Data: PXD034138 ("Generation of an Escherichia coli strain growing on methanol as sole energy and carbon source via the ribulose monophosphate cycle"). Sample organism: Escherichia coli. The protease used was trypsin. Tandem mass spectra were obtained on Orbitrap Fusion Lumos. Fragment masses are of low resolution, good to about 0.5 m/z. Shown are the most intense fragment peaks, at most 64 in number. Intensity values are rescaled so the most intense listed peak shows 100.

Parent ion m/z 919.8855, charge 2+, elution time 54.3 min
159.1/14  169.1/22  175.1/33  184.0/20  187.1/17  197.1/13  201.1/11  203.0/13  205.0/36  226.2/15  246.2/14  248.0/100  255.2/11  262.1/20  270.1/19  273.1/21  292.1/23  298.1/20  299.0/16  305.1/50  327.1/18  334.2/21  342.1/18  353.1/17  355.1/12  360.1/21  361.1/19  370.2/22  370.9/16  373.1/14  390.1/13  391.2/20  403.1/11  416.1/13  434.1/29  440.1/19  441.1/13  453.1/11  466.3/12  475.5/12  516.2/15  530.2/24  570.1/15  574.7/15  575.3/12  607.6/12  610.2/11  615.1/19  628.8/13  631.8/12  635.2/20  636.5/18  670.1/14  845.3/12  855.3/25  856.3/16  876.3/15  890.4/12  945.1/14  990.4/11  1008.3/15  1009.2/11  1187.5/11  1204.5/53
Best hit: (carb)-GM(ox)GESNPVTGNTC(cam)DNVK, highly likely, 85%
PTMs: carbamylation on the N-terminus, oxidation on M2 and carbamidomethylation on C13; Calculated monoisotopic mass: 1837.7571 Da; Share of listed intensity explained: 30%; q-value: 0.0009; Observed mass: 1837.756 Da
Fragment matches: 246.2 (y2) | 248.0 (b2) | 305.1 (b3) | 360.1 (y3) | 416.1 (b4-H2O) | 434.1 (b4) | 635.2 (y5 or b6) | 890.4 (y8-NH3) | 990.4 (y9-H2O) | 1008.3 (y9) | 1009.2 (y9 iso1) | 1187.5 (y11-NH3 or b12-NH3) | 1204.5 (y11)